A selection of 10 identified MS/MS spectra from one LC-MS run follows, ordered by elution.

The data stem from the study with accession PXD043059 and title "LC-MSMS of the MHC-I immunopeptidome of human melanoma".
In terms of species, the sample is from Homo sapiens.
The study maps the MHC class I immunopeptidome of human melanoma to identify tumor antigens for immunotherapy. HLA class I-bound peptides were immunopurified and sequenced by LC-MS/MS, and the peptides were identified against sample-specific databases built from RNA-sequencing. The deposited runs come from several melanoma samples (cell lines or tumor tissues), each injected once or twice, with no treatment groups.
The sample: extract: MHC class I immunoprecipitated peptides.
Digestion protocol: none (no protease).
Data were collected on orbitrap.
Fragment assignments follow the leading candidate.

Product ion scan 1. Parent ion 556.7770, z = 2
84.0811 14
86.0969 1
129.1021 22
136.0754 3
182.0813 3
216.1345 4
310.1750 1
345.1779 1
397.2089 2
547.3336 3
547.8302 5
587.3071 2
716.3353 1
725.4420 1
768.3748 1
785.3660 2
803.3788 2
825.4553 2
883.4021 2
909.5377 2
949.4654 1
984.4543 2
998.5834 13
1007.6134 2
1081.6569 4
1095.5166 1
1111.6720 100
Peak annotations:
imm. K-17 84.0811
imm. L/I 86.0969
imm. Y 136.0754
y1 182.0813
y2 310.1750
b3 345.1779
y3 397.2089
b5 587.3071
b6 716.3353
y6 768.3748
b7-18 785.3660
b7 803.3788
y7 883.4021
y8 984.4543
Likeliest peptide: KTDIEESKY
Estimated probability: 90%

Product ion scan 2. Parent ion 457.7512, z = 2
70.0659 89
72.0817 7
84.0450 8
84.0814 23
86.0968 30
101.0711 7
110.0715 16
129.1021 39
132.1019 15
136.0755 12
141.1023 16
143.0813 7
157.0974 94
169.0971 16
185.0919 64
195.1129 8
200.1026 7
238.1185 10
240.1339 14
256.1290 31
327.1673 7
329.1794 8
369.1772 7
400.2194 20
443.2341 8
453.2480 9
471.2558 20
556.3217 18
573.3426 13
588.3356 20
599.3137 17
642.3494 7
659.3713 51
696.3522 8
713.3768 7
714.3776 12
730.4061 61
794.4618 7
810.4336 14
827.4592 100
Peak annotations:
imm. P 70.0659
imm. E-18 84.0450
imm. K-17 84.0814
imm. L/I 86.0968
imm. Q 101.0711
y1 132.1019
PA-28 internal 141.1023
AA internal 143.0813
a2 157.0974
PA internal 169.0971
b2 185.0919
AQ internal 200.1026
b3-18 238.1185
PAA internal 240.1339
b3 256.1290
b4 327.1673
AEK internal 329.1794
PAAE internal 369.1772
AAEK internal 400.2194
y5 588.3356
y6-17 642.3494
y6 659.3713
y7-17 713.3768
y7 730.4061
y8-17 810.4336
y8 827.4592
Likeliest peptide: SPAAEKAQL
Estimated probability: 99%

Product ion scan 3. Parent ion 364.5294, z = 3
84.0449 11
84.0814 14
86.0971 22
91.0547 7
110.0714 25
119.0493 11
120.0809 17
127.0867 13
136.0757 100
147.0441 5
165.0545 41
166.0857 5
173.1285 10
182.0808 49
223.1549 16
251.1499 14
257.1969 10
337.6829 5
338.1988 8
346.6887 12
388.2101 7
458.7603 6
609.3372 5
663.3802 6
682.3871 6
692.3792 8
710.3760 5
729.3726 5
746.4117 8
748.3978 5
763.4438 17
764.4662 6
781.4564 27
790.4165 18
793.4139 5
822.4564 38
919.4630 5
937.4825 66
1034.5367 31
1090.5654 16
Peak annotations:
imm. E-18 84.0449
imm. K-17 84.0814
imm. L/I 86.0971
imm. H 110.0714
imm. Y 136.0757
y1 182.0808
a2 223.1549
b2 251.1499
b6-18^2 346.6887
b5 609.3372
a6 682.3871
b6-18 692.3792
b6 710.3760
y8-17 937.4825
Likeliest peptide: HIKTETVTY
Estimated probability: 98%

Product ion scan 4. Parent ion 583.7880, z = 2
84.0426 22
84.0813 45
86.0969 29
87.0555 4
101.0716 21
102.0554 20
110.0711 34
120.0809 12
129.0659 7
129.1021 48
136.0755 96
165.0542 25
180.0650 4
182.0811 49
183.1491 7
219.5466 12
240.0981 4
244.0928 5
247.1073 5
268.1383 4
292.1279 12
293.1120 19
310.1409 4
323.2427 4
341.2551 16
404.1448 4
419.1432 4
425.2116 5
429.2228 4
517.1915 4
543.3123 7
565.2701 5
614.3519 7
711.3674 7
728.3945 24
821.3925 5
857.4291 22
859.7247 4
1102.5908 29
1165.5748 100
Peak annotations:
imm. K-17 84.0813
imm. L/I 86.0969
imm. N 87.0555
imm. Q 101.0716
imm. E 102.0554
imm. Y 136.0755
y1 182.0811
y2-18 292.1279
y2-17 293.1120
y2 310.1409
b3-18 323.2427
b3 341.2551
b8^2 429.2228
b5 543.3123
b6 614.3519
b7-17 711.3674
b7 728.3945
b8 857.4291
Likeliest peptide: KLVSDANEQY
Estimated probability: 99%

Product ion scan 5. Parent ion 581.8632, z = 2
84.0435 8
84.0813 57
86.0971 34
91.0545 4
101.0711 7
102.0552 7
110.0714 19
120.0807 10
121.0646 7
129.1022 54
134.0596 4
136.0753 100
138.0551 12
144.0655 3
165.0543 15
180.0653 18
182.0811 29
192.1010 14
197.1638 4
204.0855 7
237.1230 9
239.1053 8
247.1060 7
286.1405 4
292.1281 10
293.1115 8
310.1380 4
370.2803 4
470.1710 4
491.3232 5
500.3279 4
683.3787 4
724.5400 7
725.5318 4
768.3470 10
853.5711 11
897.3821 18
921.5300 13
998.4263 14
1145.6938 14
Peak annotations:
imm. E-18 84.0435
imm. K-17 84.0813
imm. L/I 86.0971
imm. Q 101.0711
imm. E 102.0552
imm. Y 136.0753
y1 182.0811
y2-18 292.1281
y2-17 293.1115
y2 310.1380
b3 370.2803
b8^2 491.3232
b6 724.5400
b7 853.5711
y7 921.5300
Likeliest peptide: KLKKLIEQY
Estimated probability: 99%

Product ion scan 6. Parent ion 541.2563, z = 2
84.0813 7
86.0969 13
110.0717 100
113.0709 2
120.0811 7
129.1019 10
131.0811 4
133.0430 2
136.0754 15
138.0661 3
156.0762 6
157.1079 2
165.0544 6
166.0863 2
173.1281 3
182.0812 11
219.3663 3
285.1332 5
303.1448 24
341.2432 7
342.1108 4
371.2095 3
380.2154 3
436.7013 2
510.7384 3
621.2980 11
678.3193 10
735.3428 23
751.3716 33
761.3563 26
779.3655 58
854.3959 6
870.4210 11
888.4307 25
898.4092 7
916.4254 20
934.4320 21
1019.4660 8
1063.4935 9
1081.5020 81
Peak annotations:
imm. H 110.0717
imm. F 120.0811
y1 166.0863
y2-18 285.1332
y2 303.1448
b5 621.2980
b6 678.3193
a7 751.3716
b7-18 761.3563
b7 779.3655
a8 888.4307
b8-18 898.4092
b8 916.4254
precursor 1081.5020
Likeliest peptide: RTFSEGTHF
Estimated probability: 99%

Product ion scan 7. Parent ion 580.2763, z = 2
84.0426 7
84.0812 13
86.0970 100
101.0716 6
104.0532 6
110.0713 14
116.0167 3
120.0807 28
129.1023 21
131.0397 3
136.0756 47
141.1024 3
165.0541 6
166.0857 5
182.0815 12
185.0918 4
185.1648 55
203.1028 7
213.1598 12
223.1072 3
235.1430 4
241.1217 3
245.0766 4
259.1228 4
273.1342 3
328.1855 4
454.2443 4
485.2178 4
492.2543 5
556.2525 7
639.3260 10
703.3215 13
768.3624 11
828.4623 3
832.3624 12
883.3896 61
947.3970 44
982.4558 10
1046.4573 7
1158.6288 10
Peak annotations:
imm. L/I 86.0970
imm. M 104.0532
imm. F 120.0807
imm. Y 136.0756
y1 182.0815
a2 185.1648
b2 213.1598
DE internal 245.0766
b3 328.1855
y3 485.2178
y4-64 492.2543
y4 556.2525
y5-64 639.3260
y5 703.3215
y6-64 768.3624
y6 832.3624
y7-64 883.3896
y7 947.3970
y8-64 982.4558
y8 1046.4573
Likeliest peptide: IVDEFAM(ox)RY
Estimated probability: 99%

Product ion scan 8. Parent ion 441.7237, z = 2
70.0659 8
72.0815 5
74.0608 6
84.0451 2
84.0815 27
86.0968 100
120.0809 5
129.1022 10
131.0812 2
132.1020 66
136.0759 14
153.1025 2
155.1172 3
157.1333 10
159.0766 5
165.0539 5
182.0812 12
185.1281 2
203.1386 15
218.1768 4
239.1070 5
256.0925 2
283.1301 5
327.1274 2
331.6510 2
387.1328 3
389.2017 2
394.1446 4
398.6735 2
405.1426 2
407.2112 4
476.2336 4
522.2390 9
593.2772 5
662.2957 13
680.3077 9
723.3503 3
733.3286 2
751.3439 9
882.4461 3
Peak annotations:
imm. K-17 84.0815
imm. L/I 86.0968
imm. F 120.0809
AS-28 internal 131.0812
y1 132.1020
AS internal 159.0766
y2-18 185.1281
y2 203.1386
b6-18^2 331.6510
b3-18 389.2017
FMD internal 394.1446
MDAS internal 405.1426
b3 407.2112
y5 476.2336
b4 522.2390
b5 593.2772
b6-18 662.2957
b6 680.3077
a7 723.3503
b7-18 733.3286
b7 751.3439
Likeliest peptide: KFMDASAL
Estimated probability: 99%

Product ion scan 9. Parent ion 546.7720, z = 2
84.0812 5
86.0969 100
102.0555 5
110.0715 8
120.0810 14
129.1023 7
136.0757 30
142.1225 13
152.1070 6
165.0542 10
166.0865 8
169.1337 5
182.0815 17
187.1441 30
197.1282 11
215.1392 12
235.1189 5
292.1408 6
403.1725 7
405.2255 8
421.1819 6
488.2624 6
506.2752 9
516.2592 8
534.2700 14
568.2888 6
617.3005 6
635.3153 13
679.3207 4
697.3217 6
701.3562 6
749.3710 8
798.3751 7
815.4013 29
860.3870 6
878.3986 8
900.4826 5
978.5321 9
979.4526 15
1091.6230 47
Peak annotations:
imm. L/I 86.0969
imm. E 102.0555
imm. H 110.0715
imm. Y 136.0757
y1 182.0815
a2 187.1441
b2-18 197.1282
b2 215.1392
PH internal 235.1189
GPH internal 292.1408
GPHL internal 405.2255
EGPH internal 421.1819
b6-18 617.3005
b6 635.3153
y7-18 860.3870
y7 878.3986
y8 979.4526
Likeliest peptide: LTEGPHLYY
Estimated probability: 99%

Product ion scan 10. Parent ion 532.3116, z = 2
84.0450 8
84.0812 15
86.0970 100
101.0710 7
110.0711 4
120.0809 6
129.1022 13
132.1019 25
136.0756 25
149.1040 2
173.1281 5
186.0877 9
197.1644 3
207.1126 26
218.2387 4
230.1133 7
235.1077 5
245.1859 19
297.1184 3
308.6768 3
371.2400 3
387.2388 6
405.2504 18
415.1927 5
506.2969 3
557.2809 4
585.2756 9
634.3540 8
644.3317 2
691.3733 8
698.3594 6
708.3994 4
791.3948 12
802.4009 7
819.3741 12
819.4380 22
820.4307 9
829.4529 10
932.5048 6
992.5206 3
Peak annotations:
imm. Q-17 84.0450
imm. K-17 84.0812
imm. L/I 86.0970
imm. Q 101.0710
y1 132.1019
imm. Y 136.0756
QG internal 186.0877
TQ internal 230.1133
y2 245.1859
b5-18^2 308.6768
b3-18 387.2388
b3 405.2504
TQGQ internal 415.1927
b4 506.2969
b5 634.3540
b6 691.3733
b7-17 802.4009
b7 819.4380
b8 932.5048
Likeliest peptide: KYITQGQLL
Estimated probability: 99%